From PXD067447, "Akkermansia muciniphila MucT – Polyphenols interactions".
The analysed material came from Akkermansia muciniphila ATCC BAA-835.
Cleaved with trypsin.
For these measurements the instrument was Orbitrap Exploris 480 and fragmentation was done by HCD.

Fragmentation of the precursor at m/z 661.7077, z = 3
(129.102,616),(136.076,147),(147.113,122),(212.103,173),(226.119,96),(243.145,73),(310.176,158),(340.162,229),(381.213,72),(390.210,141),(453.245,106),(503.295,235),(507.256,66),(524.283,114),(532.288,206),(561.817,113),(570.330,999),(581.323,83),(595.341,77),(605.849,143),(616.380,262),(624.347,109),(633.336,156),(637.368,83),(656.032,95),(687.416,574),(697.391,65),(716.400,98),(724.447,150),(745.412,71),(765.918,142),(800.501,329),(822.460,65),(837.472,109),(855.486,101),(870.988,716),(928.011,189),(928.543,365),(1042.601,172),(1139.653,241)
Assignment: KNPLHALRELTDTLAYK 0.99
Modifications: none
Explained intensity: 36%
Bond coverage: 11 of 16
Protein: Fucosyltransferase C-terminal domain-containing protein (Amuc_0762, B2UQ63)
Residues: 314-330
Neutral mass: 1982.101 Da
Order taken from the database: A6-T11
Peak labels: 129.102 y1-18, 136.076 Y immonium, 147.113 y1, 226.119 b2-17, 243.145 b2, 310.176 y2, 381.213 y3, 595.341 y5, 637.368 b11(2+), 656.032 p-17(3+), 697.391 y12(2+), 745.412 b13(2+), 765.918 y13(2+), 822.460 y14(2+), 837.472 b15(2+), 870.988 y15(2+), 928.011 y16(2+)
Likely also present: IAPNQLAIIASGR (2+, m/z 662.39): 390.210 y4, 503.295 y5, 524.283 b5, 616.380 y6, 687.416 y7, 800.501 y8, 1042.601 y10, 1139.653 y11